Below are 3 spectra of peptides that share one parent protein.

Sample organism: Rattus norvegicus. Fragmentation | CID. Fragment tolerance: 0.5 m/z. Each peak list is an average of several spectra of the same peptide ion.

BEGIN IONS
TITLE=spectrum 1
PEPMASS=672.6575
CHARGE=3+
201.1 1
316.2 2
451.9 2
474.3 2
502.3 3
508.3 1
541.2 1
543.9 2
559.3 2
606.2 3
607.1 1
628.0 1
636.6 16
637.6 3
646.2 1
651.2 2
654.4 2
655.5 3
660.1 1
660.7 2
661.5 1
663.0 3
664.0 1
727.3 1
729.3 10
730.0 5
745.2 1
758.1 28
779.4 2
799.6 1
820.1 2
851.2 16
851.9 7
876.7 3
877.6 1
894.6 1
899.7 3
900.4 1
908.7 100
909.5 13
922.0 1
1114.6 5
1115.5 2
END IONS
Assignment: SIDWGWGQAISHQMLMR, 0.99
Explained peaks: 908.7: y15^2, 758.1: y13^2, 851.2: y14^2, 636.6: y11^2, 729.3: y12^2, 1114.6: b10, 606.2: y15^3, 502.3: b4, 899.7: y15-H2O^2, 1115.5: b10 M+1

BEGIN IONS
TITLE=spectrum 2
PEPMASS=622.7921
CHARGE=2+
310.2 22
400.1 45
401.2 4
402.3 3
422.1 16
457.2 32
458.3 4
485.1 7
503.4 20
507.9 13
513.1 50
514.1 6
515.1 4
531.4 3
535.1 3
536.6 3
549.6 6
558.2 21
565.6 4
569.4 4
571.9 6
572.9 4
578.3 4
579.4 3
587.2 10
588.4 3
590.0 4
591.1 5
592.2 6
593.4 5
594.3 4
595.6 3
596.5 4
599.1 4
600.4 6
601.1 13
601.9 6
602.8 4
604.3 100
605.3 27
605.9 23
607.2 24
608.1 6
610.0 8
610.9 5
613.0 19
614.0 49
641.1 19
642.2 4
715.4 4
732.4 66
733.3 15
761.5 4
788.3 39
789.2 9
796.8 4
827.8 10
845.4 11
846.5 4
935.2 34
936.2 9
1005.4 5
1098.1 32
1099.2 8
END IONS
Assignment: Q[-17.0265]QC[+57.0215]LQFFYK, 0.99
Explained peaks: 604.3: y4, 732.4: y5, 513.1: b4, 614.0: precursor-H2O^2, 400.1: b3, 788.3: b6, 935.2: b7, 457.2: y3, 605.3: y4 M+1, 310.2: y2, 503.4: y7^2, 641.1: b5, 733.3: y5 M+1, 845.4: y6, 587.2: y4-NH3, 789.2: b6 M+1, 936.2: b7 M+1, 514.1: b4 M+1, 1005.4: y7, 401.2: b3 M+1, 642.2: b5 M+1, 458.3: y3 M+1, 715.4: y5-NH3, 846.5: y6 M+1

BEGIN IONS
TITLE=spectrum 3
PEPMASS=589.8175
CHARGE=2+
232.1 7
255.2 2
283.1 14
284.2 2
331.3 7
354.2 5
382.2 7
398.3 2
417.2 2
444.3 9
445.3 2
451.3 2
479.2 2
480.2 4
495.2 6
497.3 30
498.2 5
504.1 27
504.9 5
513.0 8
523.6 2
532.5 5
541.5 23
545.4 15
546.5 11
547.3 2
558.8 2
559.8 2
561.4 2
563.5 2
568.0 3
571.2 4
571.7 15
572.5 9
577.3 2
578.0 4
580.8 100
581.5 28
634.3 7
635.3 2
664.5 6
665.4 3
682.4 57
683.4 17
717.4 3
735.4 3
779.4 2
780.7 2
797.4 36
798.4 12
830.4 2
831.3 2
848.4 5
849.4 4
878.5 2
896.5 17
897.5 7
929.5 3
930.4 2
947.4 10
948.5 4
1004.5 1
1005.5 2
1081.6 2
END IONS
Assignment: PGQVDHTLVGR, 0.99
Explained peaks: 580.8: precursor-H2O^2, 682.4: y6, 797.4: y7, 497.3: b5, 541.5: y10^2, 683.4: y6 M+1, 896.5: y8, 545.4: y5, 283.1: b3, 798.4: y7 M+1, 947.4: b9, 444.3: y4, 513.0: y9^2, 331.3: y3, 634.3: b6, 232.1: y2, 897.5: y8 M+1, 382.2: b4, 664.5: y6-H2O, 498.2: b5 M+1, 848.4: b8, 354.2: a4, 480.2: b5-NH3, 948.5: b9 M+1, 849.4: b8 M+1, 735.4: b7, 717.4: b7-H2O, 929.5: b9-H2O, 830.4: b8-H2O, 635.3: b6 M+1, 479.2: b5-H2O, 779.4: y7-H2O, 445.3: y4 M+1, 831.3: b8-H2O M+1, 878.5: y8-H2O, 1004.5: b10

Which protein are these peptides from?
Meprin A subunit alpha (Mep1a, Q64230).

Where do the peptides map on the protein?
PGQVDHTLVGR (298-308), QQCLQFFYK (342-350), SIDWGWGQAISHQMLMR (565-581).

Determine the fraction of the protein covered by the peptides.
They account for 37 of the protein's 748 residues (5%).